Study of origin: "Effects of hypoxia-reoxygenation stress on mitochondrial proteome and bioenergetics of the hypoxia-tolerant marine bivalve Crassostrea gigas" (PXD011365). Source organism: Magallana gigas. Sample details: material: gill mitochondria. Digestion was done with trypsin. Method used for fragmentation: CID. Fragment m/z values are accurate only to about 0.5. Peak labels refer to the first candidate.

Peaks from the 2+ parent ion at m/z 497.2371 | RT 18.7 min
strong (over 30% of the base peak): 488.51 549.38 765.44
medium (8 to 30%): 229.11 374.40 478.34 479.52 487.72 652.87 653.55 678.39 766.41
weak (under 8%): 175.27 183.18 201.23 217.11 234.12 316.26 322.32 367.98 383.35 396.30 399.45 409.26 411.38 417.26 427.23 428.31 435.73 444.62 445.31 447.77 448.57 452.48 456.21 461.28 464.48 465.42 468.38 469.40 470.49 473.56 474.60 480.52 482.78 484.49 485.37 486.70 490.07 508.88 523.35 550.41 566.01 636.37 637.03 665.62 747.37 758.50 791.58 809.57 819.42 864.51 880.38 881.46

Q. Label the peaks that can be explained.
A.
m/z 175.27: y1
m/z 322.32: y2
m/z 549.38: y5
m/z 678.39: y6
m/z 765.44: y7
m/z 383.35: y7^2
m/z 880.38: y8
m/z 229.11: b2
m/z 316.26: b3
m/z 445.31: b4
m/z 819.42: b8
m/z 747.37: y7-H2O
m/z 374.40: y7-H2O^2
m/z 427.23: b4-H2O
m/z 201.23: a2
m/z 488.51: parent-H2O^2
m/z 550.41: y5 iso1
m/z 766.41: y7 iso1
m/z 881.46: y8 iso1

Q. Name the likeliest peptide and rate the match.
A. IDSEGGLM[Oxidation]R
Posterior probability: 0.99

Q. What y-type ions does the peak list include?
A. y1, y2, y5, y6, y7 and y8.

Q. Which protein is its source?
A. Ras GTPase-activating-like protein IQGAP1 (A0A8W8HRH0), residues 1428 to 1436 (other genes whose proteins hold it: 3).